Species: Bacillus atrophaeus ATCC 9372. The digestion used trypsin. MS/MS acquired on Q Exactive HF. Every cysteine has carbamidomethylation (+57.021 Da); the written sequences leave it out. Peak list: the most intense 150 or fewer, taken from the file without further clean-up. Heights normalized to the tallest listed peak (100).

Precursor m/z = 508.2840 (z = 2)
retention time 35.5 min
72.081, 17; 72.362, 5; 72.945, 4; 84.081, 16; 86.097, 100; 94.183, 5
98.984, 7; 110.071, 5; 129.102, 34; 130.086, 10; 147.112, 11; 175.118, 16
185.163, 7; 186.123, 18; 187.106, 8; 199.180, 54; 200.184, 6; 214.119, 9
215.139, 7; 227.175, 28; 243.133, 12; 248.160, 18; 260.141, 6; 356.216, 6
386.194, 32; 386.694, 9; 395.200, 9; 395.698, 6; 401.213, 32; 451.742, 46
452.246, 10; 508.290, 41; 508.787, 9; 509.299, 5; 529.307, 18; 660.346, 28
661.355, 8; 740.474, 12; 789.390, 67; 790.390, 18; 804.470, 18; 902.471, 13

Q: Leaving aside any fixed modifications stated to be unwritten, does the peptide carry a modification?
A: None.

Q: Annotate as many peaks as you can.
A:
mz,ion
86.097,Imm-L/I
789.390,y6
199.180,a2
451.742,y7++
386.194,y6-H2O++
401.213,y3
660.346,y5
227.175,b2
529.307,y4
790.390,y6 13C
175.118,y1
84.081,Imm-K-NH3
902.471,y7
243.133,int LE
452.246,y7++ 13C
386.694,y6-H2O++ 13C
395.200,y6++
661.355,y5 13C
215.139,int LE-CO
356.216,b3
260.141,int MK
395.698,y6++ 13C
200.184,a2 13C

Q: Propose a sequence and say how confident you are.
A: ILEMKPER, probability 99%

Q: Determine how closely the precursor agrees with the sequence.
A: Compared with the calculated m/z (508.2839), the error amounts to +0.2 ppm.

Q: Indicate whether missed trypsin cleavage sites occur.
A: Zero.

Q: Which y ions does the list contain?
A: y1, y3, y4, y5, y6 and y7.

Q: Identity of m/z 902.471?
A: m/z 902.471 is identified as y7, representing the last 7 residues (LEMKPER), charge 1+.